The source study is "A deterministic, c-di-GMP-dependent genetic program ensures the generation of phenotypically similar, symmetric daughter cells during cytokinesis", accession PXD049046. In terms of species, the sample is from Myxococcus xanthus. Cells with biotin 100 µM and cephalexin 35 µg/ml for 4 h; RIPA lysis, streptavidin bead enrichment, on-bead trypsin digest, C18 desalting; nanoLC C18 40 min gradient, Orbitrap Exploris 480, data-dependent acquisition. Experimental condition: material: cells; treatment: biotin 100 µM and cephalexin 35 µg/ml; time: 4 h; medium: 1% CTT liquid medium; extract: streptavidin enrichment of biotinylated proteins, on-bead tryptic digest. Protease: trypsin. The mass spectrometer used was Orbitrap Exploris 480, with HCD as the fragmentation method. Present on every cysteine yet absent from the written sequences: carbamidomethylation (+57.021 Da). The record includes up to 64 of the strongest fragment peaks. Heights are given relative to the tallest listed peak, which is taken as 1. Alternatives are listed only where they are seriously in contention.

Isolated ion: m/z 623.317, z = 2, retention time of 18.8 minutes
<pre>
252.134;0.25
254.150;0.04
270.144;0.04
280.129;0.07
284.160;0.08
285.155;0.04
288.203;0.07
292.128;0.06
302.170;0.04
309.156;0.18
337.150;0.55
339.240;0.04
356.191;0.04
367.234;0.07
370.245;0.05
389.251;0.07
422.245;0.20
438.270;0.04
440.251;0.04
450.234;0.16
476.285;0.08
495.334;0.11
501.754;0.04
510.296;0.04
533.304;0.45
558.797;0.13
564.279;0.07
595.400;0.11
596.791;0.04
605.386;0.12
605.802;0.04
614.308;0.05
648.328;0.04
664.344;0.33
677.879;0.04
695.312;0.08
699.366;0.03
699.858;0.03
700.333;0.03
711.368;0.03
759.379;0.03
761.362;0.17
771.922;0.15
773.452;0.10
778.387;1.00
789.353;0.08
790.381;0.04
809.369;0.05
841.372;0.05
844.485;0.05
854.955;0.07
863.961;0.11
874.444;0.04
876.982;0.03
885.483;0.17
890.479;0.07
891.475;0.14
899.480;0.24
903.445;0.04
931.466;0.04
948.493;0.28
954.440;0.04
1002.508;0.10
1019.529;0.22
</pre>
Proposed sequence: EPAGLNMGSTLR
ID confidence: 99%
Modifications: none
Bonds covered: 10 of 11
Residues whose order the peaks leave open: L11-R12
Identified fragments: 270.144 = a3, 280.129 = b3-H2O, 284.160 = int(STL-H2O), 285.155 = int(GLN), 288.203 = y2, 302.170 = int(STL), 337.150 = b4-H2O, 356.191 = int(AGLN), 389.251 = y3, 450.234 = b5-H2O, 476.285 = y4, 501.754 = y10-NH3 2+, 533.304 = y5, 558.797 = y11 2+, 564.279 = b6-H2O, 614.308 = p-H2O 2+, 664.344 = y6, 695.312 = b7-H2O, 761.362 = y7-NH3, 778.387 = y7, 874.444 = y8-NH3, 891.475 = y8, 931.466 = y9-NH3, 948.493 = y9, 1002.508 = y10-NH3, 1019.529 = y10